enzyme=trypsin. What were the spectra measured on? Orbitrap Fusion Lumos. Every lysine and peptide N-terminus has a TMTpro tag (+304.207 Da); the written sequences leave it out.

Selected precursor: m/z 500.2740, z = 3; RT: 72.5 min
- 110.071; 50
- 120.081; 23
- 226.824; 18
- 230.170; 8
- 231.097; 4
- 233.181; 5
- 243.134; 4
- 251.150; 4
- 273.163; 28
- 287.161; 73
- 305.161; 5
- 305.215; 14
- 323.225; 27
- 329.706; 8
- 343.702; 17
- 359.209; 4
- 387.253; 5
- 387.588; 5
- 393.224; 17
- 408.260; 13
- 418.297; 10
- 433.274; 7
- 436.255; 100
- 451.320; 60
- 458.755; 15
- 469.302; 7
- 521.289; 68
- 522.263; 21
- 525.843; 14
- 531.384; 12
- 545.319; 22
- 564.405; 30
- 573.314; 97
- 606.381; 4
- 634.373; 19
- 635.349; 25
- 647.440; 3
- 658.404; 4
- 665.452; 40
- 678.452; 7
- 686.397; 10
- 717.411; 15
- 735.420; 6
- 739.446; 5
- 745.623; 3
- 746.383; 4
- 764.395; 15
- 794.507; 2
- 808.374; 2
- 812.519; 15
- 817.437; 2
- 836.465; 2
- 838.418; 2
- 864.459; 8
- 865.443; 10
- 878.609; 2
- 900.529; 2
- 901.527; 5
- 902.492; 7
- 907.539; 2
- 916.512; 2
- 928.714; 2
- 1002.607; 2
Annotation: y3 at 393.224, y4 at 522.263, y5 at 635.349, y6 at 764.395, y7 at 865.443, b2 at 521.289, b3 at 634.373, b4 at 735.420, b5 at 864.459, y2-NH3 at 305.161, y6-H2O at 746.383, b4-H2O at 717.411, a3 at 606.381, a5 at 836.465, immonium F at 120.081, cleaved tag at 305.215
What it could be:
* TDITELEAFR - 0.99
Formula: C60[13C]7H108N14[15N]2O22
Precursor mass error: +0.1 ppm
Intensity explained: 25%
Backbone bonds with an ion: 6 of 9
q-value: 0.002
Observed mass: 1497.800 Da
Stretches of unproven order: T1-D2, A8-R10